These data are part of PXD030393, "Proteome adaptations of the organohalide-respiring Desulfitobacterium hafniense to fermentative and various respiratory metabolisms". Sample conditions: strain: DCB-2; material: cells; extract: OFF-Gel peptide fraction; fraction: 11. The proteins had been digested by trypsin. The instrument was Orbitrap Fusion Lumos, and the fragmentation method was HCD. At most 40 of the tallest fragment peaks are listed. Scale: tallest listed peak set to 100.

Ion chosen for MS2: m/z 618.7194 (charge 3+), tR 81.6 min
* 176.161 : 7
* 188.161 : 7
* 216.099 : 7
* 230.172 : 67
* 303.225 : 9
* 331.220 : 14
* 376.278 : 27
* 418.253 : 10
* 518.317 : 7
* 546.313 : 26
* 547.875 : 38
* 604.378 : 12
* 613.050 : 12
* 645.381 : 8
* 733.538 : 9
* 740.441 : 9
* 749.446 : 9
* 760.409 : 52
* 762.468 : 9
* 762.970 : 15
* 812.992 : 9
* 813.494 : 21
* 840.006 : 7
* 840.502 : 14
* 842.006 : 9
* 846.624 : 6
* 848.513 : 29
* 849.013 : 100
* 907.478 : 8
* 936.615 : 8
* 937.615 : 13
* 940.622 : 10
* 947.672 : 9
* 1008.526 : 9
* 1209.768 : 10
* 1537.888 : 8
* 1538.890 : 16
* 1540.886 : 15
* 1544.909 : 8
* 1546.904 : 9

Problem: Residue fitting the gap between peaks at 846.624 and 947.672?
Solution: The difference is 101.048, which corresponds to threonine (T), residue mass 101.048.

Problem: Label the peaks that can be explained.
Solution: {"tag ion": 230.17, "a1": 303.23, "b1": 331.22, "y1": 376.28, "b2": 418.25, "a3": 518.32, "b3": 546.31, "y5++": 547.88, "b4": 645.38, "y2": 733.54, "b5": 760.41, "y9++": 762.47, "y9++ 13C": 762.97, "y3": 846.62, "b6": 907.48, "y4": 947.67, "b7": 1008.53, "y6": 1209.77}

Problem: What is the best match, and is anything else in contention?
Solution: [TMT6plex]-TSQVDFTLK[TMT6plex]K[TMT6plex]
Assignment confidence: 99%

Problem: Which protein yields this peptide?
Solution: Putative cell wall binding repeat 2-containing protein (Dhaf_4483, B8FWI6), residues 613 to 622.

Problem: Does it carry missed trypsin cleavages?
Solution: The count is 1, after K9.

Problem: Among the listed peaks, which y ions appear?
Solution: y1, y2, y3, y4, y5, y6 and y9.